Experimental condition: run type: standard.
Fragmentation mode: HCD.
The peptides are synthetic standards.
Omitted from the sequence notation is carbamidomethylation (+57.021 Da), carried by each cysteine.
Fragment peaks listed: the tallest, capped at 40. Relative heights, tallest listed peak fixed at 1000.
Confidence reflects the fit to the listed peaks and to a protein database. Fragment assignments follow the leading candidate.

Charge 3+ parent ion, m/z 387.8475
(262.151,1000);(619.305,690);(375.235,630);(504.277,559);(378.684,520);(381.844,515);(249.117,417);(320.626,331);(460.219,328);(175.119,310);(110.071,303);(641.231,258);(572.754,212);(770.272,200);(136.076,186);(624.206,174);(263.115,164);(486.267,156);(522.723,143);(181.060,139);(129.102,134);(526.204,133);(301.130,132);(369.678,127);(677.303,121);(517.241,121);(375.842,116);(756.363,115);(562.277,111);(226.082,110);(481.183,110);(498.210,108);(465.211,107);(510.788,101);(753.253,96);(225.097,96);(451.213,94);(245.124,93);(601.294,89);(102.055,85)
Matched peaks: y1 (175.119), y2 (262.151), y3 (375.235), y4 (504.277), y5 (619.305), y6 (756.363), y6^2 (378.684), y7^2 (460.219), y8^2 (517.241), y2-NH3 (245.124), y4-H2O (486.267), y5-H2O (601.294), y6-H2O^2 (369.678), y7-H2O^2 (451.213), b2-H2O (225.097), b2-NH3 (226.082), b4-NH3 (526.204), b4-H2O^2 (263.115), b5-NH3 (641.231), b5-H2O^2 (320.626), b6-NH3 (770.272), prec-H2O^3 (381.844), internal YH (301.130), Imm-E (102.055), Imm-H (110.071), Imm-Y (136.076)
Proposed peptides:
#1 QNYHDELSR	99%
Mods: none
Formula: C48H72N16O18
Precursor error: -0.3 ppm
Cleavages seen: 8 of 8
Neutral mass: 1160.521 Da